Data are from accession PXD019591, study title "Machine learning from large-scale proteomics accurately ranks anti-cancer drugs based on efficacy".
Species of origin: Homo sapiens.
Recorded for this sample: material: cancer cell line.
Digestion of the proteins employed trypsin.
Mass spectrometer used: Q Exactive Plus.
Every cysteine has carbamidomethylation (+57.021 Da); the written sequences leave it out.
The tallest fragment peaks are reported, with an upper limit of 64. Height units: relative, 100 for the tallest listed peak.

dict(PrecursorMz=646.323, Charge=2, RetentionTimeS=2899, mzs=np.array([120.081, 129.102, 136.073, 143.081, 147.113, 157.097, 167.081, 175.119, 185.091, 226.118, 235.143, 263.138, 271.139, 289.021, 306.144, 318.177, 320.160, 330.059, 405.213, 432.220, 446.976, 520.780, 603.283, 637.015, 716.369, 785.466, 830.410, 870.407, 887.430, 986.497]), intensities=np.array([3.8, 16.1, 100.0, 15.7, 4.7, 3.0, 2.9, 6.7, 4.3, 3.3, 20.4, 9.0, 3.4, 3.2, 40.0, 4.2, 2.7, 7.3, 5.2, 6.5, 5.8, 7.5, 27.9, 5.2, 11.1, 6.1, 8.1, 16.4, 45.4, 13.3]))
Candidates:
  [+43.0058]-VYVGNLGNNGNK	85%
Mods: carbamylation on the N-terminus | Calculated monoisotopic mass: 1290.6317 Da | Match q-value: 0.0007 | Protein match: Serine/arginine-rich splicing factor 3 (SRSF3, P84103) | Residues: 12-23
What each peak is:
mz,ion
147.11,y1
318.18,y3
432.22,y4
603.28,y6
716.37,y7
830.41,y8
887.43,y9
986.50,y10
143.08,b1
306.14,b2
405.21,b3
129.10,y1-H2O
870.41,y9-NH3
157.10,internal-VG
235.14,internal-YV-CO
263.14,internal-YV
271.14,internal-VGN
320.16,internal-YVG
136.07,imm Y